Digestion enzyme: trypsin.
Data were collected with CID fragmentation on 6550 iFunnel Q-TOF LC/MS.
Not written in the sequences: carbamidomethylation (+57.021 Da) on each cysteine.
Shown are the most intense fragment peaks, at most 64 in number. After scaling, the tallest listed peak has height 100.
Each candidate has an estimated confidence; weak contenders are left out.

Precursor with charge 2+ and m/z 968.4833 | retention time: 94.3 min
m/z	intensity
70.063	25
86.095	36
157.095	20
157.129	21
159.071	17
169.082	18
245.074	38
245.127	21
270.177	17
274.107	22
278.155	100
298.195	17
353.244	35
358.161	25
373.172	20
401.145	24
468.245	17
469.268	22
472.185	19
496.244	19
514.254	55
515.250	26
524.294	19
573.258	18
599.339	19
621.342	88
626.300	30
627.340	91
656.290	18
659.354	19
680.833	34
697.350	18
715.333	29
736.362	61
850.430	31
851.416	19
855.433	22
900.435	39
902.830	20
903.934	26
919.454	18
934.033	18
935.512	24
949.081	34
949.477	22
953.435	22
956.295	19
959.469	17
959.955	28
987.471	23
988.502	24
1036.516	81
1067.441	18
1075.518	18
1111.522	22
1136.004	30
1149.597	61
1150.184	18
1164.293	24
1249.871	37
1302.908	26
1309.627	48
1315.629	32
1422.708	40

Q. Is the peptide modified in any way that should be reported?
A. No.

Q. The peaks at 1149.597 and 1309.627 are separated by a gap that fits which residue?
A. Gap of 160.030 observed, consistent with residue mass 160.031 for cysteine (C) with carbamidomethylation.

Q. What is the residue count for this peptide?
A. Number of residues: 17.

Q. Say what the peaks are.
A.
278.155  y2
627.340  b6
621.342  y5
1036.516  y9
1149.597  y10
736.362  y6
514.254  b5
1309.627  y11
1422.708  y12
900.435  b8
86.095  imm. L/I
1315.629  b12
959.955  parent-NH3 2+
70.063  imm. P
358.161  int. DEL
987.471  b9
949.477  y8
245.127  int. PF
157.095  b2
599.339  a6
496.244  b5-H2O
524.294  y4
959.469  parent-H2O 2+

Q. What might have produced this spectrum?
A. GVDELLCISVNDPFVMK, secure, 99%

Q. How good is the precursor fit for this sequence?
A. The error is +2.0 ppm relative to the theoretical m/z of 968.4814.

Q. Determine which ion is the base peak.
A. The ion y2 gives the peak at m/z 278.155; it corresponds to the last 2 residues (MK), charge 1+.

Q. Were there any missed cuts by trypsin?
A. No missed sites.